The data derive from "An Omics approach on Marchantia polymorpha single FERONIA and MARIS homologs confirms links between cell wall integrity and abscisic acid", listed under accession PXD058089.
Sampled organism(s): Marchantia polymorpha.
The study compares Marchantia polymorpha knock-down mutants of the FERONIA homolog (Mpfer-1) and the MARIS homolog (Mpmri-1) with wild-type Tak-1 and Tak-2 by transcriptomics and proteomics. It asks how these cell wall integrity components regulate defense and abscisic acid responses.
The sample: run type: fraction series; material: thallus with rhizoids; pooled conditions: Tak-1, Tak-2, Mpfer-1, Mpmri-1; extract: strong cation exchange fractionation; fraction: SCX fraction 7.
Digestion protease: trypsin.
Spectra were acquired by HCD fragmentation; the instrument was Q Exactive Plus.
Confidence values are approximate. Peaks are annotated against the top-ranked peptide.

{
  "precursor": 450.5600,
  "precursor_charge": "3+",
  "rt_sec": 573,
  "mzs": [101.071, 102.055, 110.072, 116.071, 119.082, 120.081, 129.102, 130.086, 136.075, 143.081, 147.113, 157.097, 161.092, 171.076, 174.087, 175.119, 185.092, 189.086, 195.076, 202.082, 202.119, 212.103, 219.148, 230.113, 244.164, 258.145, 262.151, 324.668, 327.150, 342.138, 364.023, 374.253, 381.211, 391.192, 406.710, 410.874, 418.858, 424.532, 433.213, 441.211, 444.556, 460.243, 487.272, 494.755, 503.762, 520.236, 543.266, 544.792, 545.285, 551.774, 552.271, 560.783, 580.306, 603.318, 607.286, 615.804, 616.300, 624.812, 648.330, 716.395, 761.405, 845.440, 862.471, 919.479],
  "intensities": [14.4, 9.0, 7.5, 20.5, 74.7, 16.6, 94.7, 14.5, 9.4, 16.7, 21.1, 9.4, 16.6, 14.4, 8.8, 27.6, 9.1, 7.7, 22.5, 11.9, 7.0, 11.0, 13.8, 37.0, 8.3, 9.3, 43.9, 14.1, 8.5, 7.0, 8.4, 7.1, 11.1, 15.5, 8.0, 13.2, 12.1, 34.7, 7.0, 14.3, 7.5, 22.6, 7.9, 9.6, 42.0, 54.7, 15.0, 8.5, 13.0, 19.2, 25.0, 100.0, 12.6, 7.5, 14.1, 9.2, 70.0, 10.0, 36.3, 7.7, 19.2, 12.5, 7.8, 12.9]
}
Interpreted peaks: {"101.07": "immonium Q", "102.06": "immonium E", "174.09": "NS-CO internal", "175.12": "y1+", "202.08": "NS internal", "202.12": "a2+", "212.10": "b2-H2O+", "230.11": "b2+", "258.15": "KE internal", "262.15": "y2+", "324.67": "y5++", "381.21": "y6++", "391.19": "y3+", "444.56": "prec-H2O+++", "460.24": "y8++", "494.76": "y9-H2O++", "503.76": "y9++", "520.24": "y4+", "551.77": "y10-H2O++", "552.27": "y10-NH3++", "560.78": "y10++", "615.80": "y11-H2O++", "616.30": "y11-NH3++", "624.81": "y11++", "648.33": "y5+", "845.44": "y7-NH3+", "919.48": "y8+"}
Ranked matches:
#1 TQNSGTLKEESR - near certain
Mods: none
Calculated mass: 1348.6583 Da
Precursor neutral mass: 1348.658 Da
Residues whose order the peaks leave open: G5-T6